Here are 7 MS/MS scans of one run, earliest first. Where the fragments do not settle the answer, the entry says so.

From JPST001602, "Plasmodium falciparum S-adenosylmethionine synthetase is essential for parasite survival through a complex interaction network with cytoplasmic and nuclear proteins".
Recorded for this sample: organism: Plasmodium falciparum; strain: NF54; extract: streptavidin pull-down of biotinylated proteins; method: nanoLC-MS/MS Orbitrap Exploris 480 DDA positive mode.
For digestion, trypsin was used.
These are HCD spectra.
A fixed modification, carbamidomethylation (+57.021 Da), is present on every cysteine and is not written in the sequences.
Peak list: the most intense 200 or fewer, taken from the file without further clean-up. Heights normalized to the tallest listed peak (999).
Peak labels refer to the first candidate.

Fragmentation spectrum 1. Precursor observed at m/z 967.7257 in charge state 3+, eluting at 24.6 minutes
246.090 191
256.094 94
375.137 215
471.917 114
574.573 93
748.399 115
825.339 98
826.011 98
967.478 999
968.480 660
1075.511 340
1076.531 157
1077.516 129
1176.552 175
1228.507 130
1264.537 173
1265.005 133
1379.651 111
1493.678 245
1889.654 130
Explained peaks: 246.090 is b(2), 375.137 is b(3), 748.399 is y(6), 1075.511 is y(9), 1176.552 is y(10), 1228.507 is y(22)++
Rank 1: MNEADSADSDDEKDSDTPDDELMISR
Assignment confidence: 60%

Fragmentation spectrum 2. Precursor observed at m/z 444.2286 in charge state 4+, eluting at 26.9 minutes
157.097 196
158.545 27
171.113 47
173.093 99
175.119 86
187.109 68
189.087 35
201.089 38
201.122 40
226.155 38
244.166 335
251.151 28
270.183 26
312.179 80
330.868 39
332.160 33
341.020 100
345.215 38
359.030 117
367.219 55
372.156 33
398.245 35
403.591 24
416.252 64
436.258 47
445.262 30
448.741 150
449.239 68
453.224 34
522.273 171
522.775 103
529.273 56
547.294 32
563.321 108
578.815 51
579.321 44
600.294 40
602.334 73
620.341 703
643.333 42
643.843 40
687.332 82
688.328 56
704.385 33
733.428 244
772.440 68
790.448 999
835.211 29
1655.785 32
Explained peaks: 175.119 is y(1), 189.087 is b(2), 312.179 is y(2), 372.156 is b(4)-H2O, 448.741 is y(7)++, 449.239 is y(7)++ isotope, 522.273 is y(8)++, 522.775 is y(8)++ isotope, 529.273 is y(13)+++, 578.815 is y(9)++, 579.321 is y(9)++ isotope, 643.333 is y(10)++
Rank 1: STNSVELFAERVEHR
Assignment confidence: 90%
Modified residues: none; Error: +2.7 ppm; Intensity explained: 18%; Backbone bonds with an ion: 7 of 14

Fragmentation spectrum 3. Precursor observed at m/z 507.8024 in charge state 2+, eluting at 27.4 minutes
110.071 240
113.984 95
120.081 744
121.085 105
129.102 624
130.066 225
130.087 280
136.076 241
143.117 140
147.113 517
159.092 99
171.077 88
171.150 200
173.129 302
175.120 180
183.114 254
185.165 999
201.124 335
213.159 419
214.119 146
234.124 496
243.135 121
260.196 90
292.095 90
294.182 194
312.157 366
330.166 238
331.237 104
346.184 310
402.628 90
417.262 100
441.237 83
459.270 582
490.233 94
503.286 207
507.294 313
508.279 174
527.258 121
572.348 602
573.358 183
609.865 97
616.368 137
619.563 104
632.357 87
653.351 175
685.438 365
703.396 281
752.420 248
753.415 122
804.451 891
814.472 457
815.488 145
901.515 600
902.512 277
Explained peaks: 173.129 is a(2), 175.120 is y(1), 183.114 is b(2)-H2O, 201.124 is b(2), 312.157 is b(3)-H2O, 330.166 is b(3), 346.184 is y(3), 459.270 is y(4), 572.348 is y(5), 685.438 is y(6), 814.472 is y(7), 901.515 is y(8), 902.512 is y(8) isotope
Rank 1: ISELLIGNR
Assignment confidence: 99%
Modified residues: none; Error: +3.3 ppm; Intensity explained: 33%; Backbone bonds with an ion: 7 of 8

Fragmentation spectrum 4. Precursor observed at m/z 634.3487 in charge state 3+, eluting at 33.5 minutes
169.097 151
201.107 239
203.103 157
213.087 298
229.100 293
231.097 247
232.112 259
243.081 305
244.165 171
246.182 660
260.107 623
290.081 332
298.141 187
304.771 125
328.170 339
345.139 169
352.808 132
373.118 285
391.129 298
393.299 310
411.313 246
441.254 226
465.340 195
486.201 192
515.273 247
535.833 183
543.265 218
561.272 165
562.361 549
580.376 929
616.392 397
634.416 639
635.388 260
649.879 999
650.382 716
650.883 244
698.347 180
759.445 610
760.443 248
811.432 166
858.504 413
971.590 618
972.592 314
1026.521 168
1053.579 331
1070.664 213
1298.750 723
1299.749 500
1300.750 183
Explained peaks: 232.112 is a(2), 246.182 is y(2), 260.107 is b(2), 328.170 is PMV internal, 373.118 is CET-H2O internal, 391.129 is CET internal, 441.254 is IPMV internal, 535.833 is y(10)++, 649.879 is y(12)++, 650.382 is y(12)++ isotope, 650.883 is y(12)++ 2nd isotope, 759.445 is y(7), 760.443 is y(7) isotope, 858.504 is y(8), 971.590 is y(9), 972.592 is y(9) isotope, 1070.664 is y(10), 1298.750 is y(12), 1299.749 is y(12) isotope, 1300.750 is y(12) 2nd isotope
Rank 1: VCETIPMVLVGNKVDVK
Assignment confidence: 90%
Modified residues: only the fixed ones; Error: +4.2 ppm; Intensity explained: 52%; Backbone bonds with an ion: 7 of 16

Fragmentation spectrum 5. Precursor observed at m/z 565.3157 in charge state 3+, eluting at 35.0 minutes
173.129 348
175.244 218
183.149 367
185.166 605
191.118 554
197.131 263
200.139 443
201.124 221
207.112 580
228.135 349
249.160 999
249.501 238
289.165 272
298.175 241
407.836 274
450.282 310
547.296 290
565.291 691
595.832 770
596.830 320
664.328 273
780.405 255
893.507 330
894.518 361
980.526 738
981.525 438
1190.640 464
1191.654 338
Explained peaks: 249.160 is a(2), 298.175 is PIS internal, 450.282 is y(3), 547.296 is y(9)++, 595.832 is y(10)++, 780.405 is y(6), 980.526 is y(8), 981.525 is y(8) isotope, 1190.640 is y(10)
Rank 1: YLNLPISITNDKFR
Assignment confidence: 90%
Modified residues: none; Error: +3.2 ppm; Intensity explained: 39%; Backbone bonds with an ion: 5 of 13

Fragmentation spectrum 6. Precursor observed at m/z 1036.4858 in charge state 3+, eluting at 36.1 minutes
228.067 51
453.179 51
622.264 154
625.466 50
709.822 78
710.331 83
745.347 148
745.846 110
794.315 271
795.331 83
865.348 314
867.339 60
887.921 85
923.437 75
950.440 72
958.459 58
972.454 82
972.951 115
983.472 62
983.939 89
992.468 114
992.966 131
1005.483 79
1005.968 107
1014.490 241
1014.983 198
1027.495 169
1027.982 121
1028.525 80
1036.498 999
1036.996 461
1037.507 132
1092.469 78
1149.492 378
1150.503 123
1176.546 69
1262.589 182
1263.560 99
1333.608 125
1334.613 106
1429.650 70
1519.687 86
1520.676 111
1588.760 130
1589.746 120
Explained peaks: 622.264 is y(5), 709.822 is b(12)++, 745.347 is b(13)++, 745.846 is b(13)++ isotope, 794.315 is y(7), 865.348 is y(8), 887.921 is b(15)++, 923.437 is b(16)++, 1092.469 is y(10), 1149.492 is y(11), 1150.503 is y(11) isotope, 1262.589 is y(12), 1333.608 is y(13), 1334.613 is y(13) isotope, 1519.687 is y(14), 1588.760 is b(14)
Rank 1: LLSSEKEDVCEQAVWALGNIAGDSAECR
Assignment confidence: 90%
Modified residues: only the fixed ones; Error: +0.6 ppm; Intensity explained: 37%; Backbone bonds with an ion: 10 of 27

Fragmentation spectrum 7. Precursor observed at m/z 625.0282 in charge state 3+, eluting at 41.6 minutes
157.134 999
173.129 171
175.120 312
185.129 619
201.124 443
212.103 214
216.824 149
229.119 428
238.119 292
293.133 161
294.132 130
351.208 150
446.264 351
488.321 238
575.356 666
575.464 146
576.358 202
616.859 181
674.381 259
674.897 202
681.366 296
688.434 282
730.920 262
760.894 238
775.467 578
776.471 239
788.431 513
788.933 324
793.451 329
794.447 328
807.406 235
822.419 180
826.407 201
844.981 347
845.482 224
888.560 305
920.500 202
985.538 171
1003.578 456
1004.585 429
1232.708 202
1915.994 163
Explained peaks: 157.134 is a(2), 173.129 is LS-CO internal, 175.120 is y(1), 185.129 is b(2), 201.124 is LS internal, 229.119 is ID internal, 488.321 is y(4), 575.356 is y(5), 576.358 is y(5) isotope, 616.859 is y(11)++, 674.381 is y(12)++, 688.434 is y(6), 730.920 is y(13)++, 775.467 is y(7), 776.471 is y(7) isotope, 788.431 is y(14)++, 788.933 is y(14)++ isotope, 793.451 is b(15)++, 844.981 is y(15)++, 845.482 is y(15)++ isotope, 888.560 is y(8), 985.538 is b(9), 1003.578 is y(9), 1004.585 is y(9) isotope, 1232.708 is y(11)
Rank 1: ALIDIDTKDLSLSSILR
Assignment confidence: 99%
Modified residues: none; Error: +3.2 ppm; Intensity explained: 72%; Backbone bonds with an ion: 13 of 16